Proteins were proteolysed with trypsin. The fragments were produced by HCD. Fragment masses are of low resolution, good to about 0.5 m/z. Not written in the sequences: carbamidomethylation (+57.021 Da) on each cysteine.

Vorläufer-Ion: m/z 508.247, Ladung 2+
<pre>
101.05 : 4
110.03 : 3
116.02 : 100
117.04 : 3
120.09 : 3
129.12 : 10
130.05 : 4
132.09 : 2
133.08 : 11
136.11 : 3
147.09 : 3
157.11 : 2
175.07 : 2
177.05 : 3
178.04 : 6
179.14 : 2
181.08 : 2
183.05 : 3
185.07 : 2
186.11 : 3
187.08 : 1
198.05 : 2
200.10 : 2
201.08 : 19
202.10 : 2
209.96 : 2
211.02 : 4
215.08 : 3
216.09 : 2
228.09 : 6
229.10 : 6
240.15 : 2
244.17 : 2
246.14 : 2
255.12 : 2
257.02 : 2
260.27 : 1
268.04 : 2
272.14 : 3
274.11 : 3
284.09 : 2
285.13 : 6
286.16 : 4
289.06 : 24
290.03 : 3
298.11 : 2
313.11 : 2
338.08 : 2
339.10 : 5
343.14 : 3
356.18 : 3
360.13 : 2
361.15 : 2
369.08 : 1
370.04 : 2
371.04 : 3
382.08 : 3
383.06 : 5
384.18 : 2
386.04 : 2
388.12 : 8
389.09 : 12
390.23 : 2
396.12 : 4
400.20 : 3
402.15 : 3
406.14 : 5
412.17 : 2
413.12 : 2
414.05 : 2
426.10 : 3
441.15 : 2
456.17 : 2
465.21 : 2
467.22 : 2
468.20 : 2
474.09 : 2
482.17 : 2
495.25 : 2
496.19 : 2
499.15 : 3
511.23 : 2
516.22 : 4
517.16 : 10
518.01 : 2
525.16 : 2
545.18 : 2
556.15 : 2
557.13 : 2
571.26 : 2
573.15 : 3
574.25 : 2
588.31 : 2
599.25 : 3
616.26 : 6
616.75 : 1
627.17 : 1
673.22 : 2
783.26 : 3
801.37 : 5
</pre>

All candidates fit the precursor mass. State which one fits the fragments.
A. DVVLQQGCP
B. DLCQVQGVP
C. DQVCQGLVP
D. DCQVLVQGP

B, which is DLCQVQGVP.

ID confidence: 99%
Assigned peaks: y1 116.02 | a2 201.08 | b2-H2O 211.02 | y2 215.08 | b2 229.10 | y3 272.14 | b3-H2O 371.04 | b3 389.09 | b3+i 390.23 | y4 400.20 | b4 517.16 | b4+i 518.01 | b5-NH3 599.25 | b5 616.26 | b7-H2O 783.26 | b7 801.37